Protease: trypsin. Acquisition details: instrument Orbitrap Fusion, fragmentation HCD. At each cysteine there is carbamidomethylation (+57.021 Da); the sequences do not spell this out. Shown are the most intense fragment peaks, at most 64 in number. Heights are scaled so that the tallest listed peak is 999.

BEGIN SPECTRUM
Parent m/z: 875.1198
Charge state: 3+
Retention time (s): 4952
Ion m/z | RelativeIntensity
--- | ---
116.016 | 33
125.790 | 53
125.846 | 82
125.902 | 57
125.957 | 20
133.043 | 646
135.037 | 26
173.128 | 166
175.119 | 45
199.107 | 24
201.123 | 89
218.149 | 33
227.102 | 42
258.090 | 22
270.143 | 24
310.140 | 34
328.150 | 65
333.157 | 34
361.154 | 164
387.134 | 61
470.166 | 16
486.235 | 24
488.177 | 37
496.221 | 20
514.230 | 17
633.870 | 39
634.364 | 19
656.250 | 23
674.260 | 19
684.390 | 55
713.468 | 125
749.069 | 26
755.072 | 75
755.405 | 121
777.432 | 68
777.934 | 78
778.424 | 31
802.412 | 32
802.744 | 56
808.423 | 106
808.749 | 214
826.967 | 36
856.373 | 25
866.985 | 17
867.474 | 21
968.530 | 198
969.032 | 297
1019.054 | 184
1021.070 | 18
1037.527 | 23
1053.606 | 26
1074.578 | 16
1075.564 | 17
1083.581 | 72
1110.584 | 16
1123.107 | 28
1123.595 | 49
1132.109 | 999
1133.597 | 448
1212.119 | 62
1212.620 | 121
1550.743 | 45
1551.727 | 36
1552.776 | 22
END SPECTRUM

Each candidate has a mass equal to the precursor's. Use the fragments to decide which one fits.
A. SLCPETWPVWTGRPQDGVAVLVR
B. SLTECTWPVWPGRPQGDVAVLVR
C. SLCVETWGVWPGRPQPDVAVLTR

A
How many b and y ions match? 14 for A, 5 for B and 5 for C.

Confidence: 99%
Fragment assignments: C(cam) immonium at 133.043, a2 at 173.128, y1 at 175.119, PE-CO internal at 199.107, b2 at 201.123, PE internal at 227.102, CP internal at 258.090, PET-H2O internal at 310.140, PET internal at 328.150, a3 at 333.157, b3 at 361.154, CPE internal at 387.134, PETW internal at 514.230, y12²⁺ at 633.870, y13²⁺ at 684.390, y7 at 713.468, y20³⁺ at 755.072, y20³⁺ 13C at 755.405, y14²⁺ at 777.432, y14²⁺ 13C at 777.934, y15²⁺ at 826.967, b7-H2O at 856.373, y16-NH3²⁺ at 866.985, y17²⁺ at 968.530, y17²⁺ 13C at 969.032, y18²⁺ at 1019.054, y10 at 1053.606, y19-H2O²⁺ at 1074.578, y19²⁺ at 1083.581, y20-H2O²⁺ at 1123.107, y20-NH3²⁺ at 1123.595, y20²⁺ at 1132.109, y21²⁺ at 1212.119, y21²⁺ 13C at 1212.620